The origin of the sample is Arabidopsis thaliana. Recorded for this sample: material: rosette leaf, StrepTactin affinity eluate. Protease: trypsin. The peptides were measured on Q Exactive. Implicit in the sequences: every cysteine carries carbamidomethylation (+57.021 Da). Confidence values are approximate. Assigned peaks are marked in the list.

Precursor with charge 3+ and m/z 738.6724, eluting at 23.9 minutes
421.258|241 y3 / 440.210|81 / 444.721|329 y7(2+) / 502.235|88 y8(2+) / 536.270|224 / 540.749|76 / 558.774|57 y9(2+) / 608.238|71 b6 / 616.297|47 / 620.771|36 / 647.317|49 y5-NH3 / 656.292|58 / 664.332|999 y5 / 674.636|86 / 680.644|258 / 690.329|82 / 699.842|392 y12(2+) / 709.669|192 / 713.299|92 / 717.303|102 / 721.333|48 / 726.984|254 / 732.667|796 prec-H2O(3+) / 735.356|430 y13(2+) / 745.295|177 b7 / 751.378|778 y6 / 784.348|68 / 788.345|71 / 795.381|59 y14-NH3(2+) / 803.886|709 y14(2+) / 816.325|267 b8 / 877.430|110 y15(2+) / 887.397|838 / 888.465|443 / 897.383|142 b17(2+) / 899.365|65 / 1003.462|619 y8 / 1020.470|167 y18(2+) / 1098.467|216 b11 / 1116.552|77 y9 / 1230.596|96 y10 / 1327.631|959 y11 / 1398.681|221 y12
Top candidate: SSGDNFHAAPNIDHSQDFVR (very high, 99%)
Chemical formula: C94H136N30O33 | Explained intensity: 72% | Cleavages seen: 13 of 19 | Precursor neutral mass: 2212.995 Da | Residues the ladder does not order: G3-N5, Q16-D17, F18-R20